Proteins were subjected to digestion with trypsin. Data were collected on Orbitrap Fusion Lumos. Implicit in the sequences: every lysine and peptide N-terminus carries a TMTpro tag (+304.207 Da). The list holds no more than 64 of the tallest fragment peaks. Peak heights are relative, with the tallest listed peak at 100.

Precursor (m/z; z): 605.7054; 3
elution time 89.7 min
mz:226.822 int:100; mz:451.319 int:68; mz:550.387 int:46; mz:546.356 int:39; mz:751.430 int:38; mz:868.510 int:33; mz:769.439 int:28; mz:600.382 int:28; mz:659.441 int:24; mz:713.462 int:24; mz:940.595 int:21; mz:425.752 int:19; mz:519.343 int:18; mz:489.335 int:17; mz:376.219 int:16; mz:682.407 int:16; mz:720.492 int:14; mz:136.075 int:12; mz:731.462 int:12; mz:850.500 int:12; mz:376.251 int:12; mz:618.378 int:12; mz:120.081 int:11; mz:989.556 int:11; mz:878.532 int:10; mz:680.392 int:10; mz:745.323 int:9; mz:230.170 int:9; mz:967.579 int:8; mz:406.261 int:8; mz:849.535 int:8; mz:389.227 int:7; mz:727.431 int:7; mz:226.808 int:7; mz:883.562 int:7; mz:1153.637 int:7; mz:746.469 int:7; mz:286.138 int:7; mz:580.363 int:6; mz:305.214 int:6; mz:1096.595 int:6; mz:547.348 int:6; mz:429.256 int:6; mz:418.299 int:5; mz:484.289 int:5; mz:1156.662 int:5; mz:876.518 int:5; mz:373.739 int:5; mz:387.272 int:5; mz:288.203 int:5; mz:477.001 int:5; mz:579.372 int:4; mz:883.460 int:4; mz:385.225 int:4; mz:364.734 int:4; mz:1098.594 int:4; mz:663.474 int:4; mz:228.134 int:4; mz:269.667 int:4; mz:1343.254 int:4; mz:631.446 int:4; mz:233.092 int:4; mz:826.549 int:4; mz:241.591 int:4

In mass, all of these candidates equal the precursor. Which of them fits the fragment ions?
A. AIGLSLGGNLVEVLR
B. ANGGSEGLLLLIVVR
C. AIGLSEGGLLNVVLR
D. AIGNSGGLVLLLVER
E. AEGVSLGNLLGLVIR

AIGLSEGGLLNVVLR (C). Looking at matched b and y ions, we get 9 for A, 1 for B, 14 for C, 3 for D and 3 for E.

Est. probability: 99%
Peaks accounted for: 288.203 y2 | 387.272 y3 | 600.382 y5 | 713.462 y6 | 826.549 y7 | 883.562 y8 | 940.595 y9 | 1156.662 y11 | 376.251 b1 | 489.335 b2 | 546.356 b3 | 659.441 b4 | 746.469 b5 | 989.556 b8 | 631.446 a4 | 228.134 internal GGL | 305.214 tag ion